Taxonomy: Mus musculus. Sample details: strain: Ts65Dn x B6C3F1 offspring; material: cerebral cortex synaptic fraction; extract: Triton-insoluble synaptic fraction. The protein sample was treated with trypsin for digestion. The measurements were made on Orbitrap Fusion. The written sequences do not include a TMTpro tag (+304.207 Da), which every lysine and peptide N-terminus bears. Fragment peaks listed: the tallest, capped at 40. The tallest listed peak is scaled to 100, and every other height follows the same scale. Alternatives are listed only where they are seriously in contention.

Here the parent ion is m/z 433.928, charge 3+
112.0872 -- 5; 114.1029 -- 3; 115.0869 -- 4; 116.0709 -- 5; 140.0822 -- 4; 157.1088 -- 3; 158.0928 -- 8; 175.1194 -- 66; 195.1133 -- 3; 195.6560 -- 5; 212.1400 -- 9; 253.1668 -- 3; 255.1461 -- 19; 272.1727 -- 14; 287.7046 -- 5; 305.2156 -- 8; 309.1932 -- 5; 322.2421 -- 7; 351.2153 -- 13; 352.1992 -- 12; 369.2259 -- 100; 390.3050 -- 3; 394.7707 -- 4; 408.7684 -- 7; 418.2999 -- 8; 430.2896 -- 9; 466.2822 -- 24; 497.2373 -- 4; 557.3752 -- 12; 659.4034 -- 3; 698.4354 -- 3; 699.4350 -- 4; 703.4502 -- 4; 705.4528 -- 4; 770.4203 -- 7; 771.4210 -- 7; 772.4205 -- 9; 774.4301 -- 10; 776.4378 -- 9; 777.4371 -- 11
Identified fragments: y3 369.2259; y1 175.1194; b5++ 466.2822; y2-NH3 255.1461; y2 272.1727; y3-H2O 351.2153; y3-NH3 352.1992; b2-NH3 557.3752; intact tag 305.2156; b1 418.2999; y1-NH3 158.0928; b4++ 408.7684; b2++ 287.7046; R-NH3 immonium 112.0872; PP internal 195.1133; a1 390.3050; y1-H2O 157.1088
Peptide matches:
1) IRIEDPPR | confident, 99%
Modified residues: only the fixed ones; Chemical formula: C51[13C]7H99N15[15N]2O16; Calculated mass: 1298.7631 Da; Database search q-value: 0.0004; Source protein: Actin-related protein 2 (Actr2, P61161)